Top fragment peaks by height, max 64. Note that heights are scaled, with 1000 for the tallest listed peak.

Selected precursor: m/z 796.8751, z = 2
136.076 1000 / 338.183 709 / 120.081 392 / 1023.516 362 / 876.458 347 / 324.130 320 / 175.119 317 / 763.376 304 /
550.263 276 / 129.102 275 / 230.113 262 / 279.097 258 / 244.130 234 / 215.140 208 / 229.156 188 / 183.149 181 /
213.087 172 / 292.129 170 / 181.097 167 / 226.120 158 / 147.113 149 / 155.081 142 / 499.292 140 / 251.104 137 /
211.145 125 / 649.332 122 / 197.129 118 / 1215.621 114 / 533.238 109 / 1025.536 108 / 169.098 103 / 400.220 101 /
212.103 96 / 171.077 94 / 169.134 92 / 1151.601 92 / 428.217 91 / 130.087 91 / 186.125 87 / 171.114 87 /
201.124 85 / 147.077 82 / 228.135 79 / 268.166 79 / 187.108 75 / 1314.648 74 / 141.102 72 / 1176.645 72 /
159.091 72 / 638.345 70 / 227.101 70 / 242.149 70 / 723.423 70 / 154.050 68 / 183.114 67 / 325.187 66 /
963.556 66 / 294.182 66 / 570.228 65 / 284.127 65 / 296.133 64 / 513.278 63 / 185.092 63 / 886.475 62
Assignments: 175.119: y1 +R; 338.183: y2 +Y; 550.263: y4 +PD; 649.332: y5 +V; 763.376: y6 +N; 876.458: y7 +I; 1023.516: y8 +F; 1314.648: y10 +YQ; 279.097: b2 +YD; 533.238: y4-NH3; 251.104: a2; 169.134: int VP-CO; 185.092: int PD-CO; 197.129: int VP; 213.087: int PD; 228.135: int IN; 292.129: int YQ; 120.081: immonium F; 136.076: immonium Y
Best hit: YDYQFINVPDYR
Posterior probability: 0.99
Modifications: none | Chemical formula: C75H101N17O22 | Error: +3.1 ppm | Intensity explained: 50% | Bond coverage: 8 of 11 | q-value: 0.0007 | Precursor neutral mass: 1591.736 Da | Residues the ladder does not order: Y1-D2, Y3-Q4, P9-D10

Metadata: The sample was prepared from Sporothrix sp. The peptides result from digestion with trypsin. Spectra from Orbitrap Exploris 480, fragmentation method HCD.